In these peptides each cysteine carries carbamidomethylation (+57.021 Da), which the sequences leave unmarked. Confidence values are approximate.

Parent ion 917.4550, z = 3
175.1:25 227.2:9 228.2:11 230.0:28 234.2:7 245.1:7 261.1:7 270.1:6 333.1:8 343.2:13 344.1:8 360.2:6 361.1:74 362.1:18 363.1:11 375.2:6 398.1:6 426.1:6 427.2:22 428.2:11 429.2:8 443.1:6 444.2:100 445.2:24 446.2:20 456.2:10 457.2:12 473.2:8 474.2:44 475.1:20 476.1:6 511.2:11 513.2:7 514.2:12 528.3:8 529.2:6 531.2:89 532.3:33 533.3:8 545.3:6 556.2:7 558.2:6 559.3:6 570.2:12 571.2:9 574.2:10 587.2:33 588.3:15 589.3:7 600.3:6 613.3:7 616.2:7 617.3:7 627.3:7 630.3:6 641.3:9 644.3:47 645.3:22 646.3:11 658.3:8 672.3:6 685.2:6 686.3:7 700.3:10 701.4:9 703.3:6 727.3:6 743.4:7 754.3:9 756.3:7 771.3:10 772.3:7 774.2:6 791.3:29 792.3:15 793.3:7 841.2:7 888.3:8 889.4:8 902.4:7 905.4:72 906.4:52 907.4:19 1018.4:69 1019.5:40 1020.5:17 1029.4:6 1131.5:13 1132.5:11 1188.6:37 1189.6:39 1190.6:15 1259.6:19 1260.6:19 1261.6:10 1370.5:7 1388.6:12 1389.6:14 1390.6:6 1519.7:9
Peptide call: NDMLILASSGTGAMEAGIINFLSPGDR
Assignment confidence: firm
Backbone bonds with an ion: 18 of 26 | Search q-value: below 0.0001 | Protein's organism: Trichodesmium erythraeum | Observed mass: 2749.343 Da | Residues whose order the peaks leave open: N1-D2, S8-A13, P24-D26
Marked peaks:
444.2 → y4
531.2 → y5
361.1 → b3
905.4 → y8
1018.4 → y9
906.4 → y8 13C
644.3 → y6
474.2 → b4
1019.5 → y9 13C
1188.6 → y11
532.3 → y5 13C
587.2 → b5
791.3 → y7
230.0 → b2
175.1 → y1
445.2 → y4 13C
645.3 → y6 13C
427.2 → y4-NH3
1259.6 → y12
1260.6 → y12 13C
362.1 → b3 13C
588.3 → b5 13C
792.3 → y7 13C
343.2 → b3-H2O
1131.5 → y10
514.2 → y5-NH3
570.2 → b5-NH3
457.2 → b4-NH3
1388.6 → y13
1132.5 → y10 13C
700.3 → b6
771.3 → b7
456.2 → b4-H2O
1519.7 → y14
754.3 → b7-NH3
333.1 → a3
888.3 → y8-NH3
513.2 → y5-H2O
743.4 → a7
616.2 → b13²⁺
627.3 → y6-NH3
559.3 → a5
630.3 → y12²⁺
672.3 → a6
426.1 → y4-H2O

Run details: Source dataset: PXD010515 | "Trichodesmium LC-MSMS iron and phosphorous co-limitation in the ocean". Source organism: Trichodesmium erythraeum IMS101. The sample: strain: IMS101. The digesting enzyme was trypsin. The instrument used was Orbitrap Fusion. MS2 resolution: low (0.5 m/z tolerance).